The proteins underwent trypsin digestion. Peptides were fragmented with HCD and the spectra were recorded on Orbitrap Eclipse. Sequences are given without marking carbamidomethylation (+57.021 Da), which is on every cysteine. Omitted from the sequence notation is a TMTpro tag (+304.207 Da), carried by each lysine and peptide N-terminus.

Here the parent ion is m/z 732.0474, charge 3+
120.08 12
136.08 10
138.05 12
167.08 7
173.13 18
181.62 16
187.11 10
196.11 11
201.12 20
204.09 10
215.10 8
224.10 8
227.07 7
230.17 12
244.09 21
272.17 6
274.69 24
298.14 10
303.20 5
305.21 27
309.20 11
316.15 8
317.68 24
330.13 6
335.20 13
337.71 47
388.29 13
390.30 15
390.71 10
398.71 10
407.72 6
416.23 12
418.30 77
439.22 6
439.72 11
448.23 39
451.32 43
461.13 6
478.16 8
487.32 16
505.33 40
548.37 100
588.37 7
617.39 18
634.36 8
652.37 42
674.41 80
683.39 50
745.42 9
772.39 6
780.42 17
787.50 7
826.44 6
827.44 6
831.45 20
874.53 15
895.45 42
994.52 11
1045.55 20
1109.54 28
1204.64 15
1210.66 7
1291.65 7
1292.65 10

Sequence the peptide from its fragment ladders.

The 3+ precursor at m/z 732.0474 corresponds to a neutral mass of 2193.120 Da.

With water plus a proton (19.018) as the starting point, the y ladder from the C-terminus reads:
y1 451.32: +432.30 = K(+304.21)
y2 548.37: +97.05 = P
y? 772.39: +224.02 = a gap, left open
How far from the last y ion to MH+? 1421.74 = a gap, left open

We read the b series from the N-terminus, starting from a proton (1.007):
b1 418.30: +417.29 = L/I with the terminal +304.21
b2 505.33: +87.03 = S
b3 652.37: +147.04 = M(+15.99)
b4 780.42: +128.05 = Q
b5 895.45: +115.03 = D
b6 994.52: +99.07 = V
b7 1109.54: +115.02 = D

Given the precursor mass, the b ion at 1109.54 and the y ion at 772.39 break bonds that are 313.20 apart: a gap, left open

These steps get as far as LSM[Oxidation]QDVD<gap 313.20><gap 224.02>PK, leaving the gaps open. Any L could be I.

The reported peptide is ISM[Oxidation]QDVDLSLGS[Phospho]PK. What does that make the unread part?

LSL weighs 313.200, for the gap of 313.20.
GS[Phospho] weighs 224.020, for the gap of 224.02.
Calculated mass 2193.125 Da; observed 2193.120 Da.

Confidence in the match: 0.99
Peak labels: 548.37 -> y2; 674.41 -> y4-H3PO4; 418.30 -> b1; 337.71 -> y4-H3PO4++; 451.32 -> y1; 652.37 -> b3; 895.45 -> b5; 505.33 -> b2; 1109.54 -> b7; 305.21 -> whole tag; 274.69 -> y2++; 244.09 -> internal QD; 201.12 -> internal LS; 1045.55 -> b7-CH4SO; 831.45 -> b5-CH4SO; 173.13 -> internal LS-CO; 617.39 -> y3-H3PO4; 780.42 -> b4; 487.32 -> b2-H2O; 390.30 -> a1; 874.53 -> y6-H3PO4; 994.52 -> b6; 309.20 -> y3-H3PO4++; 298.14 -> internal DLS-H2O; 187.11 -> internal DV-CO; 1292.65 -> b9-H2O isotope; 478.16 -> internal SM[Oxidation]QD; 316.15 -> internal DLS; 634.36 -> b3-H2O; 215.10 -> internal DV; 787.50 -> y5-H3PO4; 588.37 -> b3-CH4SO; 1291.65 -> b9-H2O; 330.13 -> internal DVD; 772.39 -> y4